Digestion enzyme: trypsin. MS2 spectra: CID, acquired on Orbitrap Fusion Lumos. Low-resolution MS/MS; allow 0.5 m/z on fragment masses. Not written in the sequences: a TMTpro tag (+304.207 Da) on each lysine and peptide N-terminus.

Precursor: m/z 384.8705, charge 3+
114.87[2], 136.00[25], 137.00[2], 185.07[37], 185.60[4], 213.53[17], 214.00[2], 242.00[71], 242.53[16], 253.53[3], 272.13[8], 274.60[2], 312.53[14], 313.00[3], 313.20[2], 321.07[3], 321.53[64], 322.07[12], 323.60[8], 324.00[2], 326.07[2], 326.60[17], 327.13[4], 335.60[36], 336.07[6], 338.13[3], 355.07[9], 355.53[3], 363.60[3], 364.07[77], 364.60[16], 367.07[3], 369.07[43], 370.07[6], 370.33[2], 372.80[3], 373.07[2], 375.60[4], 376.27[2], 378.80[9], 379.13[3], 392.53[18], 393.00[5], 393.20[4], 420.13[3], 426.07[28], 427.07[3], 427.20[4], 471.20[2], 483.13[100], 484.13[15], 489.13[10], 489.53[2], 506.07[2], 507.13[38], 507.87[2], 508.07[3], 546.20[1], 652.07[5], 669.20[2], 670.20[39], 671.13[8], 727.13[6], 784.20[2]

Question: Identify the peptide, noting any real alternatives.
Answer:
* DSYGGPPR, probability 99%

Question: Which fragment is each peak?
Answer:
Y immonium: 136.00
y3(2+): 185.07
y4(2+): 213.53
y5(2+): 242.00
y2: 272.13
y6(2+): 323.60
b3(2+): 335.60
b4-H2O(2+): 355.07
b4(2+): 364.07
y7(2+): 367.07
y3: 369.07
y3 iso1: 370.07
precursor-H2O(3+): 378.80
b5(2+): 392.53
b1: 420.13
y4: 426.07
y4 iso1: 427.07
y5: 483.13
y5 iso1: 484.13
b2-H2O: 489.13
b2: 507.13
b3: 670.20
b3 iso1: 671.13